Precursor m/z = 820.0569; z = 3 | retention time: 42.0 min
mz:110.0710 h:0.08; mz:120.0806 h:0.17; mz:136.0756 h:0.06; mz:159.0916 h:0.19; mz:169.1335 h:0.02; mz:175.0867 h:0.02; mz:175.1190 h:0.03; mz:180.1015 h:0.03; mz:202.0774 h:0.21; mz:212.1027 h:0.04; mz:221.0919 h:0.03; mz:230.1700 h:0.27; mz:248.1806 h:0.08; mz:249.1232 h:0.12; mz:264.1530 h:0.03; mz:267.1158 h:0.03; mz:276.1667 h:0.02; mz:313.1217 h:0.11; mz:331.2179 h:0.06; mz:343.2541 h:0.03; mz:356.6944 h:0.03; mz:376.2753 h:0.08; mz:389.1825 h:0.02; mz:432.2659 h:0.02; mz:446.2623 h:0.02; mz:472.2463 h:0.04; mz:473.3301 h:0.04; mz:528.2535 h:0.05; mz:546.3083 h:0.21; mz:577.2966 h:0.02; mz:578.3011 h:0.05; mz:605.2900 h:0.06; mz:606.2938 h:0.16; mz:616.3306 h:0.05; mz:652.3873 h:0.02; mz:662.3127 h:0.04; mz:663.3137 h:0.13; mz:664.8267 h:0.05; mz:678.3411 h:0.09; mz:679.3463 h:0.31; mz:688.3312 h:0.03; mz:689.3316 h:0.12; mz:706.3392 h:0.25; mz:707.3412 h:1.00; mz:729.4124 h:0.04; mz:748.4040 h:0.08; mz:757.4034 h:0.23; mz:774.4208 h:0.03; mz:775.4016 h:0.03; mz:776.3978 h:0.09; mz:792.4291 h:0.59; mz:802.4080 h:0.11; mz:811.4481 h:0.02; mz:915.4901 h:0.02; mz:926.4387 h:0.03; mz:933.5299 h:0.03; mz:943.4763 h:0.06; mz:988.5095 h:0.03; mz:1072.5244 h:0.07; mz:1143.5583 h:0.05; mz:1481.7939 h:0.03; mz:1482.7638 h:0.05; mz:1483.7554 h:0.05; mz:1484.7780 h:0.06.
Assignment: [TMT6plex]-TTNPNWEAQGLNSENFIM[Oxidation]F [90%]
Mods: a TMT 6/10/11-plex tag on the N-terminus and oxidation on M18
Backbone bonds with an ion: 8 of 18
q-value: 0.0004
Peptide ends: one end was not made by the enzyme
Residues whose order the peaks leave open: P4-N5, Q9-I17, M18-F19
Fragment assignments:
Imm-F	120.0806
Imm-W	159.0916
intact tag	230.1700
y2-CH4SO	249.1232
y2	313.1217
b1	331.2179
b2	432.2659
b3	546.3083
a5	729.4124
b5	757.4034
a6	915.4901
b6	943.4763
b7	1072.5244
b8	1143.5583

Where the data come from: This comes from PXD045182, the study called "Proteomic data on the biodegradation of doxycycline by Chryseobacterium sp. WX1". The specimen is from Chryseobacterium sp. P567. Sample details: strain: WX1; material: cells; time: 24 h; medium: doxycycline degradation medium. Proteins were cut into peptides with trypsin. Spectra from Orbitrap Exploris 480, fragmentation method HCD.